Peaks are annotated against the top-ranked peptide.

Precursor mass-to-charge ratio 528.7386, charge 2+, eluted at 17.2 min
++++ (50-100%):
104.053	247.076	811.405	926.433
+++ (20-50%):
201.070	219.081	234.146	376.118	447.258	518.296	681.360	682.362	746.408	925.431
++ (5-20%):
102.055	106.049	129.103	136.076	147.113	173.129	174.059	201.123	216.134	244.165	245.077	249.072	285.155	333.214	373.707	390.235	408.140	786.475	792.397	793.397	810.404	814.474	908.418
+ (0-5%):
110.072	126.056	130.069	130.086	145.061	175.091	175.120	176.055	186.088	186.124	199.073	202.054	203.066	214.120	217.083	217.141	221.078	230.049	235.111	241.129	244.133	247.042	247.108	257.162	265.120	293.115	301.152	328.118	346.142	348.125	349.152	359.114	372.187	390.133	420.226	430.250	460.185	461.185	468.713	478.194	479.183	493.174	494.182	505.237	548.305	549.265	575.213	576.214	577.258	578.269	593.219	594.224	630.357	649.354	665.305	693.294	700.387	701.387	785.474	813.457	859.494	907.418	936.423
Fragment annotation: 147.113 -> y1 +K, 234.146 -> y2 +S, 333.214 -> y3 +V, 390.235 -> y4 +G, 447.258 -> y5 +G, 518.296 -> y6 +A, 681.360 -> y7 +Y, 810.404 -> y8 +E, 925.431 -> y9 +D, 247.076 -> b2 +MD, 376.118 -> b3 +E, 129.103 -> y1-H2O, 130.086 -> y1-NH3, 216.134 -> y2-H2O, 792.397 -> y8-H2O, 907.418 -> y9-H2O, 219.081 -> a2, 348.125 -> a3, 186.088 -> int(AGG), 214.120 -> int(GGV), 217.083 -> int(DE-CO), 245.077 -> int(DE), 265.120 -> int(EY-CO), 285.155 -> int(AGGV), 293.115 -> int(EY), 301.152 -> int(GGVS), 349.152 -> int(YAGG), 390.133 -> int(DEY-H2O), 408.140 -> int(DEY), 479.183 -> int(DEYA), 102.055 -> Imm-E, 104.053 -> Imm-M, 136.076 -> Imm-Y
Suggested sequence: MDEYAGGVSK - 99%
Explained intensity: 54%; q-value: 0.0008; Neutral mass: 1055.463 Da; Residues whose order the peaks leave open: none

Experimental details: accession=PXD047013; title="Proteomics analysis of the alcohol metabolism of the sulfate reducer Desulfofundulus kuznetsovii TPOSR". The sample analysed here came from Desulfofundulus sp. TPOSR. Recorded for this sample: strain: TPOSR (DSM 110707); genome: GCF_011393055.1; material: cells; treatment: lactate (20 mM) as electron donor; time: mid-exponential phase. Cleaved with trypsin. Setup: Orbitrap Exploris 480, HCD.